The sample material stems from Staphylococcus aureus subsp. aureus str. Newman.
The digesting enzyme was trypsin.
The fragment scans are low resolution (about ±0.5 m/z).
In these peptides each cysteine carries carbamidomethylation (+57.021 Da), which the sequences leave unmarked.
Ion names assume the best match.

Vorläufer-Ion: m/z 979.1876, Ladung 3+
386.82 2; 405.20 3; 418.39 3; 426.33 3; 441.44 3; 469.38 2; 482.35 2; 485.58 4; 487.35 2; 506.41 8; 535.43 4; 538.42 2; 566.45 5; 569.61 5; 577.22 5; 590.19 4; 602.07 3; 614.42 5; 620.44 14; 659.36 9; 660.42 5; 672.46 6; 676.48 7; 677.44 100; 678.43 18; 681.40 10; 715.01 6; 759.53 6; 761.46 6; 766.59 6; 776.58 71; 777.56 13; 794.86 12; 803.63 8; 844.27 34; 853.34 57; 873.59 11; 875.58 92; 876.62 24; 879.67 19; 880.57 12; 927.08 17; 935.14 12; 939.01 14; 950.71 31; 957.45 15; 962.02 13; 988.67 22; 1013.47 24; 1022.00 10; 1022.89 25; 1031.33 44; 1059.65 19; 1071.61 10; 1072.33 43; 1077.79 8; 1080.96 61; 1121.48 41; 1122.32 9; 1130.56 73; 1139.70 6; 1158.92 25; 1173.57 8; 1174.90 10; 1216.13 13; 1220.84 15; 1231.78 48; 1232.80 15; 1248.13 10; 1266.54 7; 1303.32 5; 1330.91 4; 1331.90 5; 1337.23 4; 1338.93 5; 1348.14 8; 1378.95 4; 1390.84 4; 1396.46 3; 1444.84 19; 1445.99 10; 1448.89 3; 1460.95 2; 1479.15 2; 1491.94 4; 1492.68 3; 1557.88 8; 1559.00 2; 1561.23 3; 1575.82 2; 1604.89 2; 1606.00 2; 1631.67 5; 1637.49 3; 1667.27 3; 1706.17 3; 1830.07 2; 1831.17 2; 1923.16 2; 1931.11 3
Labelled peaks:
405.20	y3
506.41	y4
538.42	a6
566.45	b6
620.44	y5
659.36	y6-18
677.44	y6
678.43	y6+i
759.53	y7-17
766.59	b8
776.58	y7
777.56	y7+i
803.63	b16^2
844.27	b17-18^2
853.34	b17^2
875.58	y8
876.62	y8+i
879.67	b9
880.57	b9+i
939.01	b19^2
988.67	y9
1031.33	b21^2
1059.65	y10
1071.61	b22-18^2
1080.96	b22^2
1121.48	b23-18^2
1130.56	b23^2
1158.92	b24^2
1174.90	y11
1216.13	b25^2
1220.84	b12
1231.78	y12
1232.80	y12+i
1330.91	y13
1338.93	b27-18^2
1348.14	b27^2
1378.95	b14
1444.84	y14
1445.99	y14+i
1491.94	b15
1557.88	y15
1559.00	y15+i
1606.00	b16
1830.07	y18
1831.17	y18+i
1931.11	b20-17
Interpretation: SR[Label:13C(6)15N(4)]GPSASLLVQNGTLNVGDAIVVGNTYGR[Label:13C(6)15N(4)] 0.99
Mods: a heavy SILAC label on R2 and a heavy SILAC label on R29 | Explained intensity: 71% | Bond coverage: 19 of 28 | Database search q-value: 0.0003 | Source protein: Translation initiation factor IF-2 (infB, A6QGG8) | Organism: Staphylococcus aureus | Measured neutral mass: 2934.541 Da | Residues the ladder does not order: S1-A6, S7-L8, V10-Q11, G13-T14, G28-R29